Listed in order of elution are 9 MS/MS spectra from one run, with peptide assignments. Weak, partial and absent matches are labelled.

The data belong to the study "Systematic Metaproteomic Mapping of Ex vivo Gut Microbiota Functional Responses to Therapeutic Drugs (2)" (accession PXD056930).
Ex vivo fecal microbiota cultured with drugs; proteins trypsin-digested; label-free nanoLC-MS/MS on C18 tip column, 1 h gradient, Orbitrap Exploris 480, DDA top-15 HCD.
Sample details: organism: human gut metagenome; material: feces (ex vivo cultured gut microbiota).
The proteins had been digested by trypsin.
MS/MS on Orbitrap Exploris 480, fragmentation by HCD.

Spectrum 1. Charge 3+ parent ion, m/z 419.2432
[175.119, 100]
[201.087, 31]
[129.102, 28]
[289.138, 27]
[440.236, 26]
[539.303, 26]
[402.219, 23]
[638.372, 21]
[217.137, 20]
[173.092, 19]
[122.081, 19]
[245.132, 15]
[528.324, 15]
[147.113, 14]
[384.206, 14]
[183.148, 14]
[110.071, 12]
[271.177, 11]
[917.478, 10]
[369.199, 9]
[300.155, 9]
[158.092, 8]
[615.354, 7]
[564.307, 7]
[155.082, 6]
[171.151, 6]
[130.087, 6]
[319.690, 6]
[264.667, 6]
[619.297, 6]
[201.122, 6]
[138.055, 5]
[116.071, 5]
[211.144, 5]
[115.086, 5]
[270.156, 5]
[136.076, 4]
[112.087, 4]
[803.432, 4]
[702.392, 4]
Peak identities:
175.12 y1+ +R
528.32 y4+ +PQK
264.67 y4++
615.35 y5+ +S
702.39 y6+ +S
803.43 y7+ +T
402.22 y7++
917.48 y8+ +N
564.31 y10++ +PI
158.09 y1-NH3+
112.09 R-NH3 immonium
Sequences that fit:
- KPINTSSPQKR	99%
Mass error: +2.7 ppm | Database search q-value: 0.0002 | Measured neutral mass: 1254.708 Da

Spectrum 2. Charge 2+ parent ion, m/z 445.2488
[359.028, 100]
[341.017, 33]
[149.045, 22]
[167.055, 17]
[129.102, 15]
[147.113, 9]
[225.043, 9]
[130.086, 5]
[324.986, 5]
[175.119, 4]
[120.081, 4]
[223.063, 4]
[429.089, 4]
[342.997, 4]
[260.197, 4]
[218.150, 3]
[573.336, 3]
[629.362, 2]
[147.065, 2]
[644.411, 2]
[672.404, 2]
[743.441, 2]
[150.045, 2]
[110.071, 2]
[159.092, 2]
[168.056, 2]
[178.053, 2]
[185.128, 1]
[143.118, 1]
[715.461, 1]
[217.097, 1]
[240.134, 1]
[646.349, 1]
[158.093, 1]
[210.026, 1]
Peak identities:
147.11 y1+ +K
129.10 y1-H2O+
130.09 y1-NH3+
240.13 b2-NH3+
159.09 W immonium
Sequences that fit:
- KQQATWK	60%
Measured neutral mass: 888.483 Da

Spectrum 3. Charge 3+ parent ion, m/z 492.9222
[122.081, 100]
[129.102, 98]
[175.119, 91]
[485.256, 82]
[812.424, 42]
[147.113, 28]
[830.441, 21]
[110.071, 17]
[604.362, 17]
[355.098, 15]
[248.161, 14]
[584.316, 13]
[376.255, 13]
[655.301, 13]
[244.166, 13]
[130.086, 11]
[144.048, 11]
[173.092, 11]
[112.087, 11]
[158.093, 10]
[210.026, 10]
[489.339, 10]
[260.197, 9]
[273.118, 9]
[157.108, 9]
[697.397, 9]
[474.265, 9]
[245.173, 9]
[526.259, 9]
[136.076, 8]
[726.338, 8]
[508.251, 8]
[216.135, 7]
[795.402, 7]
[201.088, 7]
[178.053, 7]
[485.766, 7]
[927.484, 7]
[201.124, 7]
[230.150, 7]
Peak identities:
147.11 y1+ +K
248.16 y2+ +T
376.26 y3+ +K
489.34 y4+ +I
245.17 y4++
604.36 y5+ +D
129.10 y1-H2O+
130.09 y1-NH3+
230.15 y2-H2O+
526.26 b6-H2O+
655.30 b7-H2O+
726.34 b8-H2O+
Sequences that fit:
- EGASKAEAEDIKTK	90%
Mass error: -1.3 ppm | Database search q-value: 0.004 | Measured neutral mass: 1475.745 Da

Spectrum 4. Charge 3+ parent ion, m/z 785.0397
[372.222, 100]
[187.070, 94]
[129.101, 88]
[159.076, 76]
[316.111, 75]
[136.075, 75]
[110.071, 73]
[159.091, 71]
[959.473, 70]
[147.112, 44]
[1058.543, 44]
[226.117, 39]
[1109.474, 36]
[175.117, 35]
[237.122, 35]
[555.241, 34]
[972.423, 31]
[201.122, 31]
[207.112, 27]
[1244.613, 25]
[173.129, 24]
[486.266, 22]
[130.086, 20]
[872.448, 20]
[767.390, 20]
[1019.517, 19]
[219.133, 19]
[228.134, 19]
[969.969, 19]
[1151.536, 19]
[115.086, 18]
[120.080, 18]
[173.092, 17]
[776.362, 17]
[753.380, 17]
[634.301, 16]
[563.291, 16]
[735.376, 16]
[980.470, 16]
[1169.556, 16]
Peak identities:
147.11 y1+ +K
372.22 y3+ +PQ
486.27 y4+ +N
872.45 y8+
959.47 y9+ +S
1058.54 y10+ +V
1244.61 y11+ +W
969.97 y17++
187.07 b2+ +DA
316.11 b3+ +E
972.42 b9+
1109.47 b10+ +H
555.24 b10++
129.10 y1-H2O+
130.09 y1-NH3+
767.39 y7-H2O+
159.08 a2+
226.12 int PQ
228.13 int LN
110.07 H immonium
159.09 W immonium
Sequences that fit:
- DAEVDDKAQHWVSSGELNPQK	99%
Mass error: -0.4 ppm | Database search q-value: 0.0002 | Measured neutral mass: 2352.097 Da

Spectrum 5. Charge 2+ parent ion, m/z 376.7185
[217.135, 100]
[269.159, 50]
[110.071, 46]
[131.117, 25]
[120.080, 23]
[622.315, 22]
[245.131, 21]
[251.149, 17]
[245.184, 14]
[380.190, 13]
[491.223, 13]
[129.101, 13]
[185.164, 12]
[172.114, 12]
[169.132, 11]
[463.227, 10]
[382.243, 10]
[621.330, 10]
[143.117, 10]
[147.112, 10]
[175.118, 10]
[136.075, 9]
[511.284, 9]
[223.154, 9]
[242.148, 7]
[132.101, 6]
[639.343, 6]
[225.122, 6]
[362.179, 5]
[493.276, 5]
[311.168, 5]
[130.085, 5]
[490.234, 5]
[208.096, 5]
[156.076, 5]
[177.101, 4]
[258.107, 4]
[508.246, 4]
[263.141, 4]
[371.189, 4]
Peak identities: nothing assigned
Sequences that fit: no reliable match
Measured neutral mass: 751.422 Da

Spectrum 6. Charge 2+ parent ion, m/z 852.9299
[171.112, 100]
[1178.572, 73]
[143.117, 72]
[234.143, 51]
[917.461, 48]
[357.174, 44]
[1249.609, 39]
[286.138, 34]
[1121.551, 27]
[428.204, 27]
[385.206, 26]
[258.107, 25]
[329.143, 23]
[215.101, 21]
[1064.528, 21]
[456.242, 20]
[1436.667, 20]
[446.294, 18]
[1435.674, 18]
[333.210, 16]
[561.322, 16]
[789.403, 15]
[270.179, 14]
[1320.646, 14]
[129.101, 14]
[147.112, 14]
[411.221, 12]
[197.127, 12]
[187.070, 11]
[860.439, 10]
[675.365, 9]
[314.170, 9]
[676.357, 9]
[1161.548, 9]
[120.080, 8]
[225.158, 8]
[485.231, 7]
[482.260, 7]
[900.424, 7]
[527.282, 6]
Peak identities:
147.11 y1+ +K
234.14 y2+ +S
333.21 y3+ +V
446.29 y4+ +L
561.32 y5+ +D
675.37 y6+ +N
789.40 y7+ +N
860.44 y8+ +A
917.46 y9+ +G
1064.53 y10+ +F
1121.55 y11+ +G
1178.57 y12+ +G
1249.61 y13+ +A
1320.65 y14+ +A
1435.67 y15+ +D
171.11 b2+ +AV
270.18 b3+ +V
385.21 b4+ +D
456.24 b5+ +A
527.28 b6+ +A
129.10 y1-H2O+
1161.55 y12-NH3+
143.12 a2+
187.07 int DA
215.10 int VD
258.11 int DAA
286.14 int VDA
314.17 int VVD
357.17 int VDAA
120.08 F immonium
1436.67 y15+ isotope
Sequences that fit:
- AVVDAAGGFGANNDLVSK	99%
Mass error: -1.5 ppm | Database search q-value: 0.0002 | Measured neutral mass: 1703.845 Da

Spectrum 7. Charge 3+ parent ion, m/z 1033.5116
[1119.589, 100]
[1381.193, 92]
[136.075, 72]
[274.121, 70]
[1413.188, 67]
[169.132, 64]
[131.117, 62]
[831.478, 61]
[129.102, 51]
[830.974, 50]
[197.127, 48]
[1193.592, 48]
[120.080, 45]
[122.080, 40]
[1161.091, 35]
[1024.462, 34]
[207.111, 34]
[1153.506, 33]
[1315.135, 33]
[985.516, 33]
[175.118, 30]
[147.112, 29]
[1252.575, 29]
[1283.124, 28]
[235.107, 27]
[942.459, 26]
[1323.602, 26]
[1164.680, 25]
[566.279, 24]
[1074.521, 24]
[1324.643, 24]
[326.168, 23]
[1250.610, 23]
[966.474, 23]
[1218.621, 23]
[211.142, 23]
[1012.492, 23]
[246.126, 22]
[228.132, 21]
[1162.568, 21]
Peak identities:
175.12 y1+ +R
830.97 y16++
1119.59 y21++
1250.61 y23++ +DM[Oxidation]
1315.14 y24++ +E
1413.19 y26++ +PV
274.12 b2+ +IC[Carbamidomethyl]
1218.62 y23-CH4SO++
1381.19 y26-CH4SO++
246.13 a2+
326.17 int PVE
136.08 Y immonium
831.48 y16++ isotope
Sequences that fit:
- IC[Carbamidomethyl]PVEDM[Oxidation]PYMADGRPADIVLNPLGVPSR	85%
Mass error: +3.1 ppm | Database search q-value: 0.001 | Measured neutral mass: 3097.513 Da

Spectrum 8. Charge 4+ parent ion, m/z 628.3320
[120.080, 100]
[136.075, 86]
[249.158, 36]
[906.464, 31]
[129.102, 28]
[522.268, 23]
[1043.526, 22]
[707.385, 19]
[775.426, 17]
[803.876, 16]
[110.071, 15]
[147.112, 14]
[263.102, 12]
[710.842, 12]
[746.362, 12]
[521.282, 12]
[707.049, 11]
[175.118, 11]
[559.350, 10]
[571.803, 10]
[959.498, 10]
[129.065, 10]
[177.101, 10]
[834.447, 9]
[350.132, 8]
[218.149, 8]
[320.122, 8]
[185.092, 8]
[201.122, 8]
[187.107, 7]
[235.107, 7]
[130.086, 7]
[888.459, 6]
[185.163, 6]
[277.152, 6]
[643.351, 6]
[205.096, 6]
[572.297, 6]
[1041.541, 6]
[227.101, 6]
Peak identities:
147.11 y1+ +K
218.15 y2+ +A
888.46 y8+
959.50 y9+ +A
643.35 y12++ +PTK
906.46 y16++
707.05 y19+++ +PPL
277.15 b2+ +YL
129.10 y1-H2O+
130.09 y1-NH3+
201.12 y2-NH3+
249.16 a2+
110.07 H immonium
120.08 F immonium
136.08 Y immonium
707.39 y19+++ isotope
Sequences that fit:
- YLDPPLHEFLPTKAEDIEALAK	90%
Mass error: -4.6 ppm | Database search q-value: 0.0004 | Measured neutral mass: 2509.299 Da

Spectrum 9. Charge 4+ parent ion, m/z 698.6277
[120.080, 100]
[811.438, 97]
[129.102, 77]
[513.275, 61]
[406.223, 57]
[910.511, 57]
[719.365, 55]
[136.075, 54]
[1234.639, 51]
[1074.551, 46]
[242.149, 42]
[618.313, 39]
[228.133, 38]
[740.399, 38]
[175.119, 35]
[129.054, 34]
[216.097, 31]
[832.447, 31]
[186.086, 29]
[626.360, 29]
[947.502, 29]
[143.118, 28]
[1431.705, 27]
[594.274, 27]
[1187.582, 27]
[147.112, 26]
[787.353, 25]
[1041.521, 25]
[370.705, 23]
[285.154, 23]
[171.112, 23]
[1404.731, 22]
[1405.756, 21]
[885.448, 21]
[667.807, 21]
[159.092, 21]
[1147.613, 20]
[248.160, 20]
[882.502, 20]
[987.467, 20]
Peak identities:
147.11 y1+ +K
248.16 y2+ +T
947.50 y8+
1147.61 y10+ +SI
1234.64 y11+ +S
513.28 b4+
626.36 b5+ +I
740.40 b6+ +N
370.71 b6++
811.44 b7+ +A
406.22 b7++
910.51 b8+ +V
129.10 y1-H2O+
1074.55 y20-H2O++
143.12 int AV-CO
171.11 int AV
186.09 int NA
228.13 int IN
242.15 int QI
285.15 int NAV
136.08 Y immonium
Sequences that fit:
- RIDQINAVLNSYGISSIEEAEKITK	90%
Mass error: +1.9 ppm | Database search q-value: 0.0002 | Measured neutral mass: 2790.482 Da